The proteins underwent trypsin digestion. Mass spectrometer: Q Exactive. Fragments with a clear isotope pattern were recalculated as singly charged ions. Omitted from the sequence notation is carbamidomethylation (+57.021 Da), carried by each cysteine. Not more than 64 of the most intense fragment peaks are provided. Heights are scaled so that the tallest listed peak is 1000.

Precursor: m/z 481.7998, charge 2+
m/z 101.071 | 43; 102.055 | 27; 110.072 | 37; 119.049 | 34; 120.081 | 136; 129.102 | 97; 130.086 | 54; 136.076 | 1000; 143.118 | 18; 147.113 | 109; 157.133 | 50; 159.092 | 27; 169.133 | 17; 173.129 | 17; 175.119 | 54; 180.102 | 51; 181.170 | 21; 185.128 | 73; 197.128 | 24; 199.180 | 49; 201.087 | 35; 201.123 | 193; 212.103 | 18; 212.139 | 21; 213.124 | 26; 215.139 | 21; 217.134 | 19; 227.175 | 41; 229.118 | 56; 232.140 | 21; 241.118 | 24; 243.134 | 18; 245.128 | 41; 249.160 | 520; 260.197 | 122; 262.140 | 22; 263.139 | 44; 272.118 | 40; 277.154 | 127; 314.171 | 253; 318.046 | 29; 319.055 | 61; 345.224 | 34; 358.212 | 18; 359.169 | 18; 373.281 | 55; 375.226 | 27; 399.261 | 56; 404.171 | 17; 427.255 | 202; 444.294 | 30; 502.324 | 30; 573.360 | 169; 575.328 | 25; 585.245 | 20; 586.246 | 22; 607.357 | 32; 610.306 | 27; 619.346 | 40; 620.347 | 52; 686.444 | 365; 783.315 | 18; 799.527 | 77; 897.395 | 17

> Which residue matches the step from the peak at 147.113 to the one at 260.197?
Taking the difference yields 113.084, in agreement with leucine or isoleucine (L/I), residue mass 113.084.

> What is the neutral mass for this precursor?
(m/z − 1.00728) × 2 = 961.585 Da.

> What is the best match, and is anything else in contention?
* YLIAEILK	85%
* YLIAELLK	10%

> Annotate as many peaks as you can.
147.113 = y1, 260.197 = y2, 373.281 = y3, 502.324 = y4, 573.360 = y5, 686.444 = y6, 799.527 = y7, 277.154 = b2, 129.102 = y1-H2O, 130.086 = y1-NH3, 249.160 = a2, 157.133 = int(IA-CO), 185.128 = int(IA), 199.180 = int(LI-CO), 201.087 = int(AE), 215.139 = int(EI-CO), 227.175 = int(LI), 243.134 = int(EI), 314.171 = int(IAE), 427.255 = int(LIAE), 102.055 = imm. E, 136.076 = imm. Y